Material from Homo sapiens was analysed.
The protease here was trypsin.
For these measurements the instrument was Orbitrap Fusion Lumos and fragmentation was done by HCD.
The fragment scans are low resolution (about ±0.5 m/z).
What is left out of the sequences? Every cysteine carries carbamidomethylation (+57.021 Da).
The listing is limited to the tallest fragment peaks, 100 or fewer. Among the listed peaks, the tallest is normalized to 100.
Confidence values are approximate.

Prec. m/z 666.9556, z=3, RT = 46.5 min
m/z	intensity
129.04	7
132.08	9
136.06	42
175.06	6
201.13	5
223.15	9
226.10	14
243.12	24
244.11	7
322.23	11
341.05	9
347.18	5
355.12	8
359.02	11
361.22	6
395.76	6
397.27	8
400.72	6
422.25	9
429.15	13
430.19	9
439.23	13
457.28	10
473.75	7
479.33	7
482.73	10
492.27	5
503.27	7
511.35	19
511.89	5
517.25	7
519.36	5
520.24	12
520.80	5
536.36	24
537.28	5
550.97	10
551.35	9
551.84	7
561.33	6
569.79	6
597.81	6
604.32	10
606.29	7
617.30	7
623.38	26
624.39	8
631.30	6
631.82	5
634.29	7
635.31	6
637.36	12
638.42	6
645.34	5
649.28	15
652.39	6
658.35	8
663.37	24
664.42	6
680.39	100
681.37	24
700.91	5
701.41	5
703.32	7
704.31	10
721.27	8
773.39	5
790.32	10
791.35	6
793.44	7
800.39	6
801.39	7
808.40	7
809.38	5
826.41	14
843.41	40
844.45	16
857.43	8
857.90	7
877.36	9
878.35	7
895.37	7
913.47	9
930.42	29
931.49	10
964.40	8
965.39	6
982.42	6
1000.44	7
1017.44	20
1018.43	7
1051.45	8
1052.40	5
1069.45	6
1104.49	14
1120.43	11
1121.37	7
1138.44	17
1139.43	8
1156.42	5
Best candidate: NQGGYGGSSSSSSYGSGR[+0.9840]RF - 75%; else NQGGYGGSSSSSSYGSGRR[+0.9840]F - 15%
Observed mass: 1997.845 Da
Fragment ions for the first candidate:
  136.06 Y immonium
  226.10 b2-NH3
  243.12 b2
  322.23 y2
  422.25 y7^2+
  439.23 b10-H2O^2+
  479.33 y3
  482.73 b11-H2O^2+
  520.24 b5
  536.36 y4
  537.28 y4 iso1
  623.38 y5
  624.39 y5 iso1
  634.29 b7
  663.37 y6-NH3
  664.42 y6-NH3 iso1
  680.39 y6
  681.37 y6 iso1
  704.31 b8-NH3
  721.27 b8
  790.32 b9-H2O
  808.40 b9
  826.41 y7-NH3
  843.41 y7
  844.45 y7 iso1
  877.36 b10-H2O
  895.37 b10
  913.47 y8-NH3
  930.42 y8
  931.49 y8 iso1
  964.40 b11-H2O
  982.42 b11
  1000.44 y9-NH3
  1017.44 y9
  1018.43 y9 iso1
  1051.45 b12-H2O
  1069.45 b12
  1104.49 y10
  1138.44 b13-H2O
  1139.43 b13-H2O iso1
  1156.42 b13